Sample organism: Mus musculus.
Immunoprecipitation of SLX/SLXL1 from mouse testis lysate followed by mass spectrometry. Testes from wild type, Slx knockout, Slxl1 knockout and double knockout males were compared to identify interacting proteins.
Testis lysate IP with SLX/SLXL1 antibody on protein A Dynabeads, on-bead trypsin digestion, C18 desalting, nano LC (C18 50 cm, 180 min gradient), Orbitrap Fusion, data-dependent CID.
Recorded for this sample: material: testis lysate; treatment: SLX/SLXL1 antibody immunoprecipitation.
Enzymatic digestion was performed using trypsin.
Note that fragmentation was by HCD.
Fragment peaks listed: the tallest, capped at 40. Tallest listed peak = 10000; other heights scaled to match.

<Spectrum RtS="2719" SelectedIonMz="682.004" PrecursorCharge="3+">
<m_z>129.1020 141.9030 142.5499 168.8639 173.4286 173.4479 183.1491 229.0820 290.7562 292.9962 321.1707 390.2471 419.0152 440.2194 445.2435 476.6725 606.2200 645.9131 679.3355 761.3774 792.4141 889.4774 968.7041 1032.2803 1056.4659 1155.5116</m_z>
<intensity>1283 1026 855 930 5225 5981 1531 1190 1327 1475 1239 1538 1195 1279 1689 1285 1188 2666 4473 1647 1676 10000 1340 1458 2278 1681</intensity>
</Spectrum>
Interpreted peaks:
| m/z | ion |
|---|---|
| 390.2471 | y3 |
| 679.3355 | y6 |
| 792.4141 | y7 |
| 889.4774 | y8 |
| 445.2435 | y8^2 |
| 1056.4659 | b11 |
| 1155.5116 | b12 |
| 129.1020 | y1-18 |
| 761.3774 | b16-18^2 |
Rank 1: (pyro)-QNKPAGSSSSEVPLSSDSRK
Posterior probability: 0.90
Elemental formula: C83H138N26O34; Backbone bonds with an ion: 5 of 19; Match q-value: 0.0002; Source protein: Coiled-coil domain-containing protein 13 (Ccdc13, D3YV10); Residues: 287-306; Protein's organism: Mus musculus; Observed mass: 2042.990 Da; Order taken from the database: Q1-E11, S15-D17, S18-K20